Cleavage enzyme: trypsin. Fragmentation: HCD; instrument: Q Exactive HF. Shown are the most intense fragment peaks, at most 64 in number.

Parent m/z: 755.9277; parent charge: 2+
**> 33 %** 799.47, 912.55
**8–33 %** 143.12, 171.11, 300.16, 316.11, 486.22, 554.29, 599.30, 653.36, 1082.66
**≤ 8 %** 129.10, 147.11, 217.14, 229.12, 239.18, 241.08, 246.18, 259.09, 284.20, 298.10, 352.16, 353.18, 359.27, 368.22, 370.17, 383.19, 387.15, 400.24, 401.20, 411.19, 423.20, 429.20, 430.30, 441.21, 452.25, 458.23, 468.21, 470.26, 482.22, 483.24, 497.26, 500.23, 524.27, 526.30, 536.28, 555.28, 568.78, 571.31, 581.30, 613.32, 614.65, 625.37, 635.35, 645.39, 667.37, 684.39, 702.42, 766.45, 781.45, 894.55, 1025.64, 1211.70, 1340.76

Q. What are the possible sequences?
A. AVEEGILPGGGTALVK
ID confidence: almost certain, 99%
Close rivals: nothing close

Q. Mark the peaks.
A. y1-H2O 129.10 | a2 143.12 | y1 147.11 | b2 171.11 | int VE 229.12 | int EE-H2O 241.08 | y2 246.18 | int EE 259.09 | int GIL 284.20 | int EEG-H2O 298.10 | b3 300.16 | int EEG 316.11 | y3 359.27 | int PGGGT 370.17 | y9++ 400.24 | a4 401.20 | b4-H2O 411.19 | b4 429.20 | y4 430.30 | int PGGGTA 441.21 | a5 458.23 | b5-H2O 468.21 | b5 486.22 | a6 571.31 | b6-H2O 581.30 | b6 599.30 | y7 645.39 | y8 702.42 | y9-H2O 781.45 | y9 799.47 | y10-H2O 894.55 | y10 912.55 | y11 1025.64 | y12 1082.66 | y13 1211.70

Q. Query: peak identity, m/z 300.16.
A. The peak at m/z 300.16 is the ion b3, which here means the first 3 residues (AVE), charge 1+.

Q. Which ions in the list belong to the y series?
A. y1, y2, y3, y4, y7, y8, y9, y10, y11, y12 and y13.

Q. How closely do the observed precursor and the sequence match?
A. The calculated value is m/z 755.9274, and the resulting error is +0.4 ppm.